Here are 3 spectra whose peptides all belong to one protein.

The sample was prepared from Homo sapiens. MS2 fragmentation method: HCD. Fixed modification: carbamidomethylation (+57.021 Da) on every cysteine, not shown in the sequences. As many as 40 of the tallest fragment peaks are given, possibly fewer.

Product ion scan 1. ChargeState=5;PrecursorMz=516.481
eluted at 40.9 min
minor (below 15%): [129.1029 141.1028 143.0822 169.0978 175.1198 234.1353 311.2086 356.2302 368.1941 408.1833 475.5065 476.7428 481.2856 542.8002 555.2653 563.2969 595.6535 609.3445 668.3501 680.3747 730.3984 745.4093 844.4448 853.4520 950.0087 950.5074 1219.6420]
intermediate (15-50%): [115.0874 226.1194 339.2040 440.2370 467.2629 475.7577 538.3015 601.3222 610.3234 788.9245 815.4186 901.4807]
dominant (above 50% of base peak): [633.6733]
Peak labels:
  175.1198 y1 +R
  440.2370 y3 +QH
  555.2653 y4 +D
  668.3501 y5 +I
  815.4186 y6 +F
  476.7428 y7²⁺ +H
  1219.6420 y10 +PGL
  610.3234 y10²⁺
  745.4093 y13²⁺ +AAK
  788.9245 y14²⁺ +S
  901.4807 y16²⁺ +PQ
  601.3222 y16³⁺
  950.0087 y17²⁺ +P
  633.6733 y17³⁺
  143.0822 b2 +AA
  368.1941 b5 +PAG
  609.3445 b7 +IQ
  680.3747 b8 +A
  844.4448 y15-NH3²⁺
  115.0874 a2
  141.1028 internal AP-CO
  169.0978 internal AP
  226.1194 internal PQ
  339.2040 internal PAGI
  467.2629 internal PAGIQ
  538.3015 internal PAGIQA
  950.5074 y17²⁺ 13C
Match: AAPAGIQAPPQSAAKPGLHFIDQHR
Probability correct: 0.99
Also possible: -

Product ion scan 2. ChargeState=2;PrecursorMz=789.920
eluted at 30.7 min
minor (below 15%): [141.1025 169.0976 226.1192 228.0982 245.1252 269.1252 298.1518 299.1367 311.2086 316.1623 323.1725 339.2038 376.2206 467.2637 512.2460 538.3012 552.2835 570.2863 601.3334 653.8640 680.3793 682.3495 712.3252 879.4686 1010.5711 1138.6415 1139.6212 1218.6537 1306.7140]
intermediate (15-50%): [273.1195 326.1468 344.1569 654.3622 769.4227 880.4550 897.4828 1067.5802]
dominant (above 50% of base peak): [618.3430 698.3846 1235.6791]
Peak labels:
  376.2206 y4
  601.3334 y6 +PQ
  698.3846 y7 +P
  769.4227 y8 +A
  897.4828 y9 +Q
  1010.5711 y10 +I
  1067.5802 y11 +G
  1235.6791 y13 +PA
  618.3430 y13²⁺
  1306.7140 y14 +A
  653.8640 y14²⁺
  273.1195 b4
  344.1569 b5 +A
  512.2460 b7 +PA
  682.3495 b9 +GI
  680.3793 y7-H2O
  879.4686 y9-H2O
  880.4550 y9-NH3
  1218.6537 y13-NH3
  326.1468 b5-H2O
  245.1252 a4
  316.1623 a5
  654.3622 a9
  141.1025 internal AP-CO
  169.0976 internal AP
  226.1192 internal PQ
  323.1725 internal PPQ
  339.2038 internal PAGI
  467.2637 internal PAGIQ
  538.3012 internal PAGIQA
  552.2835 internal PPQSAA
Match: GSGAAPAGIQAPPQSAAK
Probability correct: 0.99
Also possible: -

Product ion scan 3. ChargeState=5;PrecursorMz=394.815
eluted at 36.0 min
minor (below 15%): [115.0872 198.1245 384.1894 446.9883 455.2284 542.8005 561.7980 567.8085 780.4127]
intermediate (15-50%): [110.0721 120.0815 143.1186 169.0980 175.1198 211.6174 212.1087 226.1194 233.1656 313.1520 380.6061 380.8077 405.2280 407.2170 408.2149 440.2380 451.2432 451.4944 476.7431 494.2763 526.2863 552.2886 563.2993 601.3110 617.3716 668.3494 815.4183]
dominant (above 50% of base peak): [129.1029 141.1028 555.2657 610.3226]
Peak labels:
  175.1198 y1 +R
  440.2380 y3 +QH
  555.2657 y4 +D
  668.3494 y5 +I
  815.4183 y6 +F
  408.2149 y6²⁺
  476.7431 y7²⁺ +H
  561.7980 y9²⁺ +GL
  610.3226 y10²⁺ +P
  407.2170 y10³⁺
  526.2863 y14³⁺
  380.6061 y17⁵⁺ +PPQ
  169.0980 b2 +AP
  212.1087 y3-NH3²⁺
  780.4127 y14-NH3²⁺
  141.1028 a2
  198.1245 internal PQ-CO
  226.1194 internal PQ
  313.1520 internal PQS
  384.1894 internal PQSA
  405.2280 internal PGLH
  455.2284 internal PQSAA
  110.0721 imm H
  120.0815 imm F
  380.8077 y17⁵⁺ 13C
Match: APPQSAAKPGLHFIDQHR
Probability correct: 0.99
Also possible: -

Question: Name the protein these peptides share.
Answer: Apoptosis-associated speck-like protein containing a CARD (PYCARD, Q9ULZ3).

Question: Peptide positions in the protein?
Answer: GSGAAPAGIQAPPQSAAK (92-109), AAPAGIQAPPQSAAKPGLHFIDQHR (95-119), APPQSAAKPGLHFIDQHR (102-119).

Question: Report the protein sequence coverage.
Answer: 28 out of 195 residues (14%).